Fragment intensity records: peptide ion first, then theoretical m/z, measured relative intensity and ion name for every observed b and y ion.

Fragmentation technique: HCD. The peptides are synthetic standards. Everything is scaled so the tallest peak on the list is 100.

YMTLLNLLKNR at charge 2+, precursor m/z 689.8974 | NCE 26
175.119 10 y(1)
289.162 20 y(2)
295.111 31 b(2)
379.238 1 y(6)++
396.159 36 b(3)
417.257 26 y(3)
435.780 7 y(7)++
492.322 15 y(8)++
509.243 15 b(4)
530.341 27 y(4)
542.846 100 y(9)++
608.366 25 y(10)++
622.327 10 b(5)
643.425 20 y(5)
736.370 5 b(6)
757.468 75 y(6)
849.454 8 b(7)
870.552 50 y(7)
962.538 4 b(8)
983.636 21 y(8)
1084.684 50 y(9)
1090.633 3 b(9)
1204.676 2 b(10)
1215.724 2 y(10)

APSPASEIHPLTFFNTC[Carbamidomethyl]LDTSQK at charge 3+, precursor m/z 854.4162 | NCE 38
147.113 45 y(1)
169.097 56 b(2)
256.129 40 b(3)
275.171 28 y(2)
353.182 30 b(4)
362.203 60 y(3)
463.251 100 y(4)
578.278 67 y(5)
691.362 50 y(6)
851.393 44 y(7)
904.935 6 y(15)++
952.440 43 y(8)
1066.483 46 y(9)
1153.560 7 y(20)++
1213.552 40 y(10)
1360.620 25 y(11)
1461.668 20 y(12)
1574.752 7 y(13)
1671.805 27 y(14)

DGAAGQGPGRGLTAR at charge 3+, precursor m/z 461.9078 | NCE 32
173.056 29 b(2)
175.119 5 y(1)
244.093 22 b(3)
246.156 1 y(2)
315.130 2 b(4)
337.209 1 y(6)++
347.204 1 y(3)
365.720 1 y(7)++
372.151 1 b(5)
414.246 5 y(8)++
442.757 25 y(9)++
460.288 1 y(4)
506.786 12 y(10)++
517.309 3 y(5)
535.297 88 y(11)++
570.815 100 y(12)++
606.334 18 y(13)++
634.845 3 y(14)++

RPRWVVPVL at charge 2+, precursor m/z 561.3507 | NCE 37
132.102 23 y(1)
231.170 16 y(2)
254.161 9 b(2)
298.674 37 b(4)++
328.223 53 y(3)
348.209 49 b(5)++
397.743 58 b(6)++
410.262 10 b(3)
427.292 7 y(4)
446.269 100 b(7)++
495.803 39 b(8)++
695.410 23 b(5)
794.478 35 b(6)
891.531 6 b(7)
965.593 33 y(8)

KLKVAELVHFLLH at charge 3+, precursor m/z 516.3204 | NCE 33
156.077 100 y(1)
242.186 11 b(2)
269.161 13 y(2)
333.690 35 y(5)++
335.218 1 b(6)++
370.281 3 b(3)
382.245 7 y(3)
383.224 5 y(6)++
391.760 3 b(7)++
439.766 4 y(7)++
441.295 1 b(8)++
469.350 2 b(4)
504.287 2 y(8)++
509.824 12 b(9)++
529.313 16 y(4)
539.806 9 y(9)++
540.387 1 b(5)
583.358 11 b(10)++
589.340 11 y(10)++
639.900 10 b(11)++
653.388 20 y(11)++
666.372 17 y(5)
669.429 4 b(6)
696.442 6 b(12)++
709.930 7 y(12)++
765.441 5 y(6)
782.513 7 b(7)
878.525 3 y(7)
881.582 6 b(8)
1007.567 2 y(8)
1018.641 1 b(9)
1078.604 3 y(9)
1177.673 2 y(10)